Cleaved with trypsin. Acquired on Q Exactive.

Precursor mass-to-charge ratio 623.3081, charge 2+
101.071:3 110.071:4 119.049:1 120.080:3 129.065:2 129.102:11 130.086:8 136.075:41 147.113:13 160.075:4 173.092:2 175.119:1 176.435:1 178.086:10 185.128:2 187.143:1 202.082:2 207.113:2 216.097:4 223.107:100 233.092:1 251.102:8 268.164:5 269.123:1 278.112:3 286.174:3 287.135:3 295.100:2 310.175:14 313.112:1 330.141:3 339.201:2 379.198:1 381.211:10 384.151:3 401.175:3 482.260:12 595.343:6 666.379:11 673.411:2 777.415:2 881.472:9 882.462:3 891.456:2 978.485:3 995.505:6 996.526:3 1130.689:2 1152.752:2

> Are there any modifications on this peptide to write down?
No, nothing to report.

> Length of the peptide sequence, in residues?
11 amino acid residues.

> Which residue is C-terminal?
Lysine, symbol K.

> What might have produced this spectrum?
SYNSQALTAYK (confidence 99%)

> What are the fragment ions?
- y1, 147.113
- y2, 310.175
- y3, 381.211
- y4, 482.260
- y5, 595.343
- y6, 666.379
- y8, 881.472
- y9, 995.505
- b2, 251.102
- y1-H2O, 129.102
- y1-NH3, 130.086
- y7-NH3, 777.415
- y9-NH3, 978.485
- b2-H2O, 233.092
- a2, 223.107
- internal-TA, 173.092
- internal-AL, 185.128
- internal-NS, 202.082
- internal-SQ, 216.097
- internal-ALT-H2O, 268.164
- internal-SQA-H2O, 269.123
- internal-YN, 278.112
- internal-ALT, 286.174
- internal-SQA, 287.135
- internal-NSQ, 330.141
- internal-NSQA, 401.175
- Q immonium, 101.071
- Y immonium, 136.075

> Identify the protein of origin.
Flagellar secretion chaperone FliS (HMPREF9195_00043, A0AA87NU52, Treponema medium), residues 2 to 12.

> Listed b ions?
b2.

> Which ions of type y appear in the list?
y1, y2, y3, y4, y5, y6, y8 and y9.